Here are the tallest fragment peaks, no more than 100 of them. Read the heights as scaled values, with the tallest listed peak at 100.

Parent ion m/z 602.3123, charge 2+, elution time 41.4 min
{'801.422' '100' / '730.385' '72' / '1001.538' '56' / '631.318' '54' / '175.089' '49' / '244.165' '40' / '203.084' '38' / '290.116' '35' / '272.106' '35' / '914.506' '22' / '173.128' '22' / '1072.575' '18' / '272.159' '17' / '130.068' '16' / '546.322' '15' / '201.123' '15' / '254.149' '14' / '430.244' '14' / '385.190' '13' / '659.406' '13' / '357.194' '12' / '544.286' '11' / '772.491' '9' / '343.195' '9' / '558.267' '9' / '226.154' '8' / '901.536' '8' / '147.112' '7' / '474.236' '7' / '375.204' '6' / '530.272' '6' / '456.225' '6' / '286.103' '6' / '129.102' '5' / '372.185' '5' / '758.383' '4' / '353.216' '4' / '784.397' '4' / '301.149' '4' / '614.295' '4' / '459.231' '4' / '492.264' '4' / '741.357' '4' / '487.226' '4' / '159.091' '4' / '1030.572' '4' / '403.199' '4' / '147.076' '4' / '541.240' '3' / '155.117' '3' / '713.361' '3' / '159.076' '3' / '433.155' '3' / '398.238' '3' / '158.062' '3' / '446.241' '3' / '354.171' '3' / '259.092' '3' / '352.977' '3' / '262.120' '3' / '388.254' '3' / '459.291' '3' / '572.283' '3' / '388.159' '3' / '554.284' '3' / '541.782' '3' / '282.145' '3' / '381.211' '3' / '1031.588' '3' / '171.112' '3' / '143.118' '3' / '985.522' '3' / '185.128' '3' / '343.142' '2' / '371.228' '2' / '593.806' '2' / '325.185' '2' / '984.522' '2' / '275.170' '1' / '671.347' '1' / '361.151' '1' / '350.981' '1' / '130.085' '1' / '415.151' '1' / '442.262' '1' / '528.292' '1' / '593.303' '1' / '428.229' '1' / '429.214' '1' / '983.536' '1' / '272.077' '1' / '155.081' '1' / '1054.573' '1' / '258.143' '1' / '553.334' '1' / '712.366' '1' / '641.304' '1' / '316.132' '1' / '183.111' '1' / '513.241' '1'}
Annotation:
m/z 147.112: y_1
m/z 244.165: y_2
m/z 430.244: y_3
m/z 544.286: y_4
m/z 631.318: y_5
m/z 730.385: y_6
m/z 801.422: y_7
m/z 914.506: y_8
m/z 1001.538: y_9
m/z 1072.575: y_10
m/z 203.084: b_2
m/z 290.116: b_3
m/z 403.199: b_4
m/z 474.236: b_5
m/z 129.102: y_1-H2O
m/z 130.085: y_1-NH3
m/z 226.154: y_2-H2O
m/z 614.295: y_5-NH3
m/z 713.361: y_6-NH3
m/z 784.397: y_7-NH3
m/z 983.536: y_9-H2O
m/z 492.264: y_9-H2O(2+)
m/z 1054.573: y_10-H2O
m/z 272.106: b_3-H2O
m/z 385.190: b_4-H2O
m/z 456.225: b_5-H2O
m/z 175.089: a_2
m/z 262.120: a_3
m/z 375.204: a_4
m/z 446.241: a_5
m/z 593.303: precursor-H2O(2+)
m/z 143.118: internal AV-CO
m/z 159.076: internal AS
m/z 171.112: internal AV
m/z 173.128: internal SL-CO
m/z 183.111: internal SL-H2O
m/z 185.128: internal LA
m/z 201.123: internal SL
m/z 254.149: internal ASL-H2O
m/z 258.143: internal AVS
m/z 272.159: internal ASL
m/z 301.149: internal VSN
m/z 343.195: internal ASLA
m/z 371.228: internal SLAV
m/z 372.185: internal AVSN
m/z 388.159: internal SNW
m/z 487.226: internal VSNW
m/z 159.091: immonium W
m/z 593.806: precursor-H2O(2+) iso1
First choice: MASLAVSNWPK, very high, 99%
Mods: none
Chemical formula: C54H86N14O15S
Monoisotopic mass: 1202.6118 Da
Cleavages seen: 10 of 10
Protein match: Protein ABHD18 (ABHD18, Q0P651)
Location: 204-214
Protein's organism: Homo sapiens
Order not shown by the fragments: none

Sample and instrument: Derived from Homo sapiens. Frag. method: HCD.